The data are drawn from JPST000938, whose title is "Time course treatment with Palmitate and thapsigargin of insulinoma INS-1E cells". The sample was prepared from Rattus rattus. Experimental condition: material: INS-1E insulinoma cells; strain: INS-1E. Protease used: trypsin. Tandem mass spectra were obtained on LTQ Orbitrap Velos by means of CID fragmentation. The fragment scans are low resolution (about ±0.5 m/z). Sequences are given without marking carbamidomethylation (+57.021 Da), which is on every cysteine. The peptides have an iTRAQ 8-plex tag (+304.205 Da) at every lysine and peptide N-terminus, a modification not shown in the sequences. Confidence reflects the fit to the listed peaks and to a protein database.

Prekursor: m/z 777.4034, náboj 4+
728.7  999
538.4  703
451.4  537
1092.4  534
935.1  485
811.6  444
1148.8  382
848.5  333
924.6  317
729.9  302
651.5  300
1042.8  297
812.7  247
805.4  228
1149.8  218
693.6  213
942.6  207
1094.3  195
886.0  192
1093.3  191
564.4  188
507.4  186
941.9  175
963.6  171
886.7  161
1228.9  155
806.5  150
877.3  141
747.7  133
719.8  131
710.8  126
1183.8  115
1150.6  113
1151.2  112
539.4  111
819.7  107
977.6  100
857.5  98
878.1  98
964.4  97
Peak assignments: 451.4 [y1], 507.4 [b2], 538.4 [y2], 539.4 [y2 isotope], 651.5 [y3], 811.6 [y4], 812.7 [y4 isotope], 924.6 [y5], 941.9 [b14++], 1042.8 [b16++], 1092.4 [b17++], 1148.8 [b18++], 1228.9 [b19++]
Assignment: SDPVVSYRETVSEESNVLCLSK
Probability: 0.90
Modifications: only the fixed ones
Calculated monoisotopic mass: 3105.6114 Da
Share of listed intensity explained: 44%
Bonds covered: 8 of 21